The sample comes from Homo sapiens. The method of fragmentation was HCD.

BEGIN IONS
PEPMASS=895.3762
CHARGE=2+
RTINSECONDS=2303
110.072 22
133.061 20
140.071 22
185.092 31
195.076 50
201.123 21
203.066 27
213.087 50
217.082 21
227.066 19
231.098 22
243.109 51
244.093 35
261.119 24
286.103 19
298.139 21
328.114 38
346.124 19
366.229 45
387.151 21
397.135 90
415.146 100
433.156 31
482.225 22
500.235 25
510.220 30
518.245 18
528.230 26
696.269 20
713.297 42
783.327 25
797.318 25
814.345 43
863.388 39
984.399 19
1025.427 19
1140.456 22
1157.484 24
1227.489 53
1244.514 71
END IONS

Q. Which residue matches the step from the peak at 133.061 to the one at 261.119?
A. The difference is 128.058, which corresponds to glutamine (Q), residue mass 128.059.

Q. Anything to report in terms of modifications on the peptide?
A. No, nothing to report.

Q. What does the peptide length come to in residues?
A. Its length is 16 residues.

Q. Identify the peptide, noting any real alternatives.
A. ETDSLSDEVTHNSNQN [0.99]

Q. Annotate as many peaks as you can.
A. y1 = 133.06, y2 = 261.12, y6 = 713.30, y7 = 814.35, y10 = 1157.48, y11 = 1244.51, b2 = 231.10, b3 = 346.12, b4 = 433.16, y2-18 = 243.11, y2-17 = 244.09, y6-17 = 696.27, y7-17 = 797.32, y9-17 = 1025.43, y10-17 = 1140.46, y11-17 = 1227.49, b2-18 = 213.09, b3-18 = 328.11, b4-18 = 415.15, b5-18 = 528.23, int. SL = 201.12, int. DS = 203.07, int. TD = 217.08, immonium H = 110.07